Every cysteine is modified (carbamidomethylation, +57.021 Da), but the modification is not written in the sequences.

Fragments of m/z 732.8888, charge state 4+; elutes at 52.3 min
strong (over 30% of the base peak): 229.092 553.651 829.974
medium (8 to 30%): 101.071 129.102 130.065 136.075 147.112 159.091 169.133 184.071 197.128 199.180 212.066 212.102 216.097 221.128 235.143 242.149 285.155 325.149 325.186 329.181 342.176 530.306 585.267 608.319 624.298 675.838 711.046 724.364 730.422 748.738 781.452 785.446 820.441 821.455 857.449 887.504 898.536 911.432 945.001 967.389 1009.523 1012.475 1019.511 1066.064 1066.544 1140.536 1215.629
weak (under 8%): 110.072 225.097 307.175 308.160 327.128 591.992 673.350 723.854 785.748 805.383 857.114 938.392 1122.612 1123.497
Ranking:
1. NNLQSQILEDDPPSKVQNPQGVRVPR - 90%
Modifications: none
Molecular formula: C124H206N40O42
Calculated mass: 2927.5213 Da
Intensity explained: 53%
Bonds covered: 10 of 25
Neutral mass: 2927.526 Da
Order not fixed by the main ion series: S5-Q6, P13-R26
Marked peaks: 781.452 = y14^2, 829.974 = y15^2, 553.651 = y15^3, 591.992 = y16^3, 945.001 = y17^2, 1009.523 = y18^2, 673.350 = y18^3, 1066.064 = y19^2, 711.046 = y19^3, 1122.612 = y20^2, 748.738 = y20^3, 820.441 = y22^3, 229.092 = b2, 342.176 = b3, 821.455 = y15-NH3^2, 212.066 = b2-NH3, 325.149 = b3-NH3, 169.133 = int. VP-CO, 197.128 = int. VP, 212.102 = int. NP, 216.097 = int. QS, 242.149 = int. LQ, 285.155 = int. QGV, 329.181 = int. LQS, 101.071 = imm(Q)

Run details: Sample origin: Homo sapiens. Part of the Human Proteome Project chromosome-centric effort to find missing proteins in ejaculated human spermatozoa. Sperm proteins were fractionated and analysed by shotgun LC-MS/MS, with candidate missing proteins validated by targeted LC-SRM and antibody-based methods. Conditions of this sample: material: ejaculated spermatozoa. The fragmentation method was HCD.